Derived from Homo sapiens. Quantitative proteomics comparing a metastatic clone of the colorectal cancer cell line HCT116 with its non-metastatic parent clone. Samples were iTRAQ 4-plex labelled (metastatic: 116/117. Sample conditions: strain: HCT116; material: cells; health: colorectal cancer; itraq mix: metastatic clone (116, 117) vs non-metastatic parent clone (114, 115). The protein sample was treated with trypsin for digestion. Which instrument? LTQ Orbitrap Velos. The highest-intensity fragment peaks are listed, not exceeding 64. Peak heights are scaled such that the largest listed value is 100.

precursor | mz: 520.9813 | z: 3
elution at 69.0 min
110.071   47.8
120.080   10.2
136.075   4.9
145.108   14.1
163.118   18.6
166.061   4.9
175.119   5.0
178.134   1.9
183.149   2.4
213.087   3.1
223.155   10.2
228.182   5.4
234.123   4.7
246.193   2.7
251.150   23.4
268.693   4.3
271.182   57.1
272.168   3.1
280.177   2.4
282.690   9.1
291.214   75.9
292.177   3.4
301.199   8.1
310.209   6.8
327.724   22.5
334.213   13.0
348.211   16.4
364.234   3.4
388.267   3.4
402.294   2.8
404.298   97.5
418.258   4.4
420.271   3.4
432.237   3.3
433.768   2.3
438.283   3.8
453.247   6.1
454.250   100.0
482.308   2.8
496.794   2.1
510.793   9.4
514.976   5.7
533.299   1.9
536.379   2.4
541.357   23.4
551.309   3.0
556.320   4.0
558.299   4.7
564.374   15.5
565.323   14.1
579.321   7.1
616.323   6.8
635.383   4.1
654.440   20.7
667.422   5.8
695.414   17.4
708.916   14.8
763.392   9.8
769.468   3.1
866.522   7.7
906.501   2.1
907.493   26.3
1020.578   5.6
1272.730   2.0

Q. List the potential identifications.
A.
1. (+144.10)-FK(+144.10)MPDLHLK(+144.10) | 99%

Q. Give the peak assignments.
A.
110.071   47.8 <H immonium>
120.080   10.2 <F immonium>
136.075   4.9 <unassigned>
145.108   14.1 <intact tag>
163.118   18.6 <unassigned>
166.061   4.9 <unassigned>
175.119   5.0 <unassigned>
178.134   1.9 <unassigned>
183.149   2.4 <unassigned>
213.087   3.1 <int PD>
223.155   10.2 <int LH-CO>
228.182   5.4 <unassigned>
234.123   4.7 <unassigned>
246.193   2.7 <unassigned>
251.150   23.4 <int LH>
268.693   4.3 <unassigned>
271.182   57.1 <y3²⁺>
272.168   3.1 <unassigned>
280.177   2.4 <unassigned>
282.690   9.1 <b2²⁺>
291.214   75.9 <y1>
292.177   3.4 <b1>
301.199   8.1 <unassigned>
310.209   6.8 <unassigned>
327.724   22.5 <y4²⁺>
334.213   13.0 <unassigned>
348.211   16.4 <b3²⁺>
364.234   3.4 <int LHL>
388.267   3.4 <unassigned>
402.294   2.8 <unassigned>
404.298   97.5 <y2>
418.258   4.4 <unassigned>
420.271   3.4 <unassigned>
432.237   3.3 <unassigned>
433.768   2.3 <y6²⁺>
438.283   3.8 <unassigned>
453.247   6.1 <unassigned>
454.250   100.0 <b5²⁺>
482.308   2.8 <unassigned>
496.794   2.1 <unassigned>
510.793   9.4 <b6²⁺>
514.976   5.7 <precursor-H2O³⁺>
533.299   1.9 <unassigned>
536.379   2.4 <a2>
541.357   23.4 <y3>
551.309   3.0 <unassigned>
556.320   4.0 <unassigned>
558.299   4.7 <unassigned>
564.374   15.5 <b2>
565.323   14.1 <unassigned>
579.321   7.1 <b7²⁺>
616.323   6.8 <int K(+144.10)MPD>
635.383   4.1 <y8²⁺>
654.440   20.7 <y4>
667.422   5.8 <a3>
695.414   17.4 <b3>
708.916   14.8 <unassigned>
763.392   9.8 <unassigned>
769.468   3.1 <y5>
866.522   7.7 <y6>
906.501   2.1 <unassigned>
907.493   26.3 <b5>
1020.578   5.6 <b6>
1272.730   2.0 <unassigned>

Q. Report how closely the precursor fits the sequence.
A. Expected m/z 520.9814; deviation -0.2 ppm.

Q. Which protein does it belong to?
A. Neuroblast differentiation-associated protein AHNAK (AHNAK, Q09666), residues 4117 to 4125.

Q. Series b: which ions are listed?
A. b1, b2, b3, b5, b6 and b7.